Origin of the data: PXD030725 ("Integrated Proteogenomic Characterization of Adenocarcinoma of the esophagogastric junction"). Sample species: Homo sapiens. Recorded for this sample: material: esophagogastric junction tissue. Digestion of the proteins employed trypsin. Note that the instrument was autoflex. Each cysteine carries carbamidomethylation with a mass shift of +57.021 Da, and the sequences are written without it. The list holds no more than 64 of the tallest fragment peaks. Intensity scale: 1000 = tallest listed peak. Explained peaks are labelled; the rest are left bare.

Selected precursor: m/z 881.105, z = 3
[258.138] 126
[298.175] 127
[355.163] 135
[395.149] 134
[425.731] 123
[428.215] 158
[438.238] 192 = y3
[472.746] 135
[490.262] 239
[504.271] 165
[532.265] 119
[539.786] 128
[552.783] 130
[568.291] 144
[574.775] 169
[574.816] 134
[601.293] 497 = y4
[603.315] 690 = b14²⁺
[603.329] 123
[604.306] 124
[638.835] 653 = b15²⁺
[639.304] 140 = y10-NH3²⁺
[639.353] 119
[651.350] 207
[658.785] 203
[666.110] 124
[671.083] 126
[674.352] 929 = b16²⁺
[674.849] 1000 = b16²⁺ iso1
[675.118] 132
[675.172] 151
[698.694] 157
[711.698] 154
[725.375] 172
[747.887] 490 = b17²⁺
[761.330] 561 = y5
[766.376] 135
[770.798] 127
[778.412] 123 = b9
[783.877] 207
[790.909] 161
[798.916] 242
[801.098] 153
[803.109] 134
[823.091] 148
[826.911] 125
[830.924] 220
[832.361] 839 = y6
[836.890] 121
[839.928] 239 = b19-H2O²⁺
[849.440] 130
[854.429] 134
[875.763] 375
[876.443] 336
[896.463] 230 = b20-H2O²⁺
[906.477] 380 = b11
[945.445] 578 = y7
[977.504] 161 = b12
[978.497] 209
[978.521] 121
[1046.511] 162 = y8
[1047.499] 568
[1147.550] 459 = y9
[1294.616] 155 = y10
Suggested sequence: GATGHLLGAAGAVEAAFTTLACYYQK
Assignment confidence: secure
Mods: only the fixed ones
Molecular formula: C118H181N31O36S
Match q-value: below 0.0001
Organism: Homo sapiens